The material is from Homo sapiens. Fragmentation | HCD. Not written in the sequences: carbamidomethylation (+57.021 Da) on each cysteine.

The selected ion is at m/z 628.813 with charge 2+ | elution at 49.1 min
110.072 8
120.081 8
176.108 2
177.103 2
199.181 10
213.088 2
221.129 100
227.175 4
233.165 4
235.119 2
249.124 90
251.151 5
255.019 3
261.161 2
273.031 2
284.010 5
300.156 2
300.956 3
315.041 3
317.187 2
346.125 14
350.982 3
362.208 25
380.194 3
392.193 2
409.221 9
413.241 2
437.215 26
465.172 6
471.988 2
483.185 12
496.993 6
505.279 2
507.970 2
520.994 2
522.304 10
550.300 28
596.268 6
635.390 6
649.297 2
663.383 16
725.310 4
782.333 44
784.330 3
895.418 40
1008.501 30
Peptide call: TFIIGELHPDD (0.99)
Modifications: none | Elemental formula: C57H85N13O19 | Protein: Cytochrome b5 (CYB5A, P00167)
Fragment ions: Imm-H (110.072), Imm-F (120.081), int(II-CO) (199.181), int(PD) (213.088), a_2 (221.129), int(II) (227.175), int(FI-CO) (233.165), int(HP) (235.119), b_2 (249.124), int(LH) (251.151), int(FI) (261.161), int(IGE) (300.156), y_3 (346.125), b_3 (362.208), int(ELH) (380.194), int(IIGE) (413.241), int(GELH) (437.215), y_4-H2O (465.172), y_4 (483.185), y_5 (596.268), y_6 (725.310), y_7 (782.333), y_8 (895.418), y_9 (1008.501)